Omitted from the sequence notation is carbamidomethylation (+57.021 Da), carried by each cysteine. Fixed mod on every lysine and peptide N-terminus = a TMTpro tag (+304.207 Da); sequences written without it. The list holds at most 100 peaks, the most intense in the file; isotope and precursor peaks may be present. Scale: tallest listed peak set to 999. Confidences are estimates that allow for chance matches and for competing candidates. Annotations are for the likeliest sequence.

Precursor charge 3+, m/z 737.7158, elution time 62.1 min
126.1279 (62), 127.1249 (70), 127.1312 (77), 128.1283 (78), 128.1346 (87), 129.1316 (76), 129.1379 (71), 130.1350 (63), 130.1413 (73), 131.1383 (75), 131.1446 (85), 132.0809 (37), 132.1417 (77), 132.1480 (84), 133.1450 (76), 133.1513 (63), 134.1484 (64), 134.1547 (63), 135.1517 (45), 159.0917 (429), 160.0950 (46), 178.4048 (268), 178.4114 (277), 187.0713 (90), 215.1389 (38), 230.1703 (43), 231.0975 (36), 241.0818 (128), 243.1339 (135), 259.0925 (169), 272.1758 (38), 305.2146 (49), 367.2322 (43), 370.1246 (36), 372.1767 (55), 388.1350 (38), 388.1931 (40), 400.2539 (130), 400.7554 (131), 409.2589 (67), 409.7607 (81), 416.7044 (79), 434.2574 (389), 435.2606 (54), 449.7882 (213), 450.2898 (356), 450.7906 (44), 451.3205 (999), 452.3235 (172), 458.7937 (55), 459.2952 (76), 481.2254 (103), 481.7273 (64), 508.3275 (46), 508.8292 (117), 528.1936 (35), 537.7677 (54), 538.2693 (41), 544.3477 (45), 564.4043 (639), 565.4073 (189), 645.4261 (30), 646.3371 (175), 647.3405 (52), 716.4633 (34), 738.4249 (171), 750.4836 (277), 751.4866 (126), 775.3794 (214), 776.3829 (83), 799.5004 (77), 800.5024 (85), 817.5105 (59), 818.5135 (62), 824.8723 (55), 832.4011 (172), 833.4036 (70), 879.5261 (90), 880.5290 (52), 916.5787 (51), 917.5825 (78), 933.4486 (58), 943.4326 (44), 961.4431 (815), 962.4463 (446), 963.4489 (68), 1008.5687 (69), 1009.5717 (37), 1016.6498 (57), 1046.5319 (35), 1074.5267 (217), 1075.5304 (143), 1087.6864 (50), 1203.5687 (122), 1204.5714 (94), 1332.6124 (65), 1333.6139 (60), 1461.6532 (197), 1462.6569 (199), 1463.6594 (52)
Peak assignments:
451.3205,y1+
564.4043,y2+
750.4836,y3+
879.5261,y4+
1008.5687,y5+
434.2574,b1+
646.3371,b3+
775.3794,b4+
832.4011,b5+
961.4431,b6+
1074.5267,b7+
1203.5687,b8+
1332.6124,b9+
1461.6532,b10+
367.2322,y3-NH3++
943.4326,b6-H2O+
933.4486,a6+
1046.5319,a7+
187.0713,int EG
215.1389,int EL-CO
231.0975,int EE-CO
241.0818,int EE-H2O
243.1339,int EL
259.0925,int EE
370.1246,int EEE-H2O
372.1767,int ELE
388.1350,int EEE
528.1936,int PDEGE
159.0917,immonium W
305.2146,tag ion
126.1279,reporter
127.1249,reporter
127.1312,reporter
128.1283,reporter
128.1346,reporter
129.1316,reporter
129.1379,reporter
130.1350,reporter
130.1413,reporter
131.1383,reporter
131.1446,reporter
132.1417,reporter
132.1480,reporter
133.1450,reporter
133.1513,reporter
134.1484,reporter
134.1547,reporter
135.1517,reporter
160.0950,immonium W M+1
435.2606,b1+ M+1
452.3235,y1+ M+1
565.4073,y2+ M+1
647.3405,b3+ M+1
751.4866,y3+ M+1
776.3829,b4+ M+1
833.4036,b5+ M+1
880.5290,y4+ M+1
962.4463,b6+ M+1
963.4489,b6+ M+2
1009.5717,y5+ M+1
1075.5304,b7+ M+1
1204.5714,b8+ M+1
1333.6139,b9+ M+1
1462.6569,b10+ M+1
1463.6594,b10+ M+2
Assignment: EPDEGELEEEWLK (near certain)
Modified residues: only the fixed ones
Molecular formula: C86[13C]14H153N17[15N]4O34
Theoretical neutral mass: 2210.1240 Da
Matched intensity: 74%
Cleavages seen: 11 of 12
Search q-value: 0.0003
Protein match: Rho GTPase-activating protein 18 (ARHGAP18, Q8N392)
Species: Homo sapiens
Neutral mass: 2210.126 Da

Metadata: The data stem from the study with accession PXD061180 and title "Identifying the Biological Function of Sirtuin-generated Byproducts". Organism(s): Homo sapiens. The sample: strain: HCT116; material: cell lysate; extract: soluble fraction after 48-58 °C heat gradient; multiplexed treatments: water control, O-acetyl-ADP-ribose, ADP-ribose, nicotinamide, NAD, AMP (1 mM each). Digestion was done with trypsin. Instrument and fragmentation method: Orbitrap Fusion Lumos, HCD.